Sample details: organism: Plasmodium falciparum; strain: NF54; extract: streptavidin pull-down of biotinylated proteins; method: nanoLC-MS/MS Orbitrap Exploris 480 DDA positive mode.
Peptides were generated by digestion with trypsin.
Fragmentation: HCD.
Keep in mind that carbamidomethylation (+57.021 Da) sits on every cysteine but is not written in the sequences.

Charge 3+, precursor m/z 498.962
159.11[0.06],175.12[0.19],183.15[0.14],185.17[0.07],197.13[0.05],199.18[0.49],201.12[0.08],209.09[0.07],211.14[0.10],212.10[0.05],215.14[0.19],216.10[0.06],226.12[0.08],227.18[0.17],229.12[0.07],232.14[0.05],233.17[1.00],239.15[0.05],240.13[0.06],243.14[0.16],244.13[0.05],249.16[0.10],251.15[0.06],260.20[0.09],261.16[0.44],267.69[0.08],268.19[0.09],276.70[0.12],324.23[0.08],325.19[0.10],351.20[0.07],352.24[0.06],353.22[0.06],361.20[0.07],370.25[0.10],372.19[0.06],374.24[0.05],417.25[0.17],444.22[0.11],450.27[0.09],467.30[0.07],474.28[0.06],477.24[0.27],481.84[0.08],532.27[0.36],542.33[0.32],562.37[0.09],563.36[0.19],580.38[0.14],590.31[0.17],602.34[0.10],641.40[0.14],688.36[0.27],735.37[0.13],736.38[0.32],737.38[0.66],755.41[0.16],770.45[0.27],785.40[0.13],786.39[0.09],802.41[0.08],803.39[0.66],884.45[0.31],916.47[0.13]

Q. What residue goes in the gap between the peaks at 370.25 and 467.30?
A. The gap equals 97.05 and corresponds to proline (P), which has a residue mass of 97.05.

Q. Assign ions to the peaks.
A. [(175.12, "y1"), (239.15, "b2-H2O"), (240.13, "b2-NH3"), (352.24, "b3-H2O"), (353.22, "b3-NH3"), (370.25, "b3"), (417.25, "y3"), (450.27, "b4-NH3"), (467.30, "b4"), (532.27, "y4"), (562.37, "b5-H2O"), (563.36, "b5-NH3"), (580.38, "b5"), (688.36, "y6"), (802.41, "y7")]

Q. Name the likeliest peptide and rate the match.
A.
- QKLPIINGVDLER - confident, 99%

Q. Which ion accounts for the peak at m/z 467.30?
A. Ion b4 is the peak at m/z 467.30: the first 4 residues (QKLP), charge 1+.

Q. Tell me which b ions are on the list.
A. b3, b4 and b5.

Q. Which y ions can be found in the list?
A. y1, y3, y4, y6 and y7.

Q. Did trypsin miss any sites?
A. 1, on the C-terminal side of K2.